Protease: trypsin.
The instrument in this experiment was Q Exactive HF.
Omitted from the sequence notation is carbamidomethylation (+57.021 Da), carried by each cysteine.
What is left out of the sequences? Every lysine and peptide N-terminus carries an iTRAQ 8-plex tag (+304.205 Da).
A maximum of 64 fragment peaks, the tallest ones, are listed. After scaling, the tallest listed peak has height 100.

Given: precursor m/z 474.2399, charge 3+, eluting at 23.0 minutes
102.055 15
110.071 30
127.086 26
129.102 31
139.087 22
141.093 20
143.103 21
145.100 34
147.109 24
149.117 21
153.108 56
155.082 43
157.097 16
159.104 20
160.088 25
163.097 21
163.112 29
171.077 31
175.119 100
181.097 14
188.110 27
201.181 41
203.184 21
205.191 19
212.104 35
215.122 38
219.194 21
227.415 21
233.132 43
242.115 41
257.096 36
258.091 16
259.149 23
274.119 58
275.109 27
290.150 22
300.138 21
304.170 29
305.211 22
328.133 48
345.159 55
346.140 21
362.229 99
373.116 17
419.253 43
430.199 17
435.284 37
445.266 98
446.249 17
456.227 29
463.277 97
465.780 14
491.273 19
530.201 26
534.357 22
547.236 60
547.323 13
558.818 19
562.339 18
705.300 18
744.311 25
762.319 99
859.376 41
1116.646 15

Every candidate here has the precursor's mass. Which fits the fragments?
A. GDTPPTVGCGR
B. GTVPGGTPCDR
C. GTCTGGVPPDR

Candidate B.

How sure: 0.99
Fragment matches:
y(1) 175.119
b(1) 362.229
y(7) 762.319
b(2)-H2O 445.266
b(2) 463.277
y(4) 547.236
y(4)^2 274.119
y(8) 859.376
a(2) 435.284
int(PGG) 212.104
y(4)-NH3 530.201
y(7)-H2O 744.311
a(3) 534.357
y(2) 290.150
whole tag 305.211
y(6) 705.300
int(PCD) 373.116
y(8)^2 430.199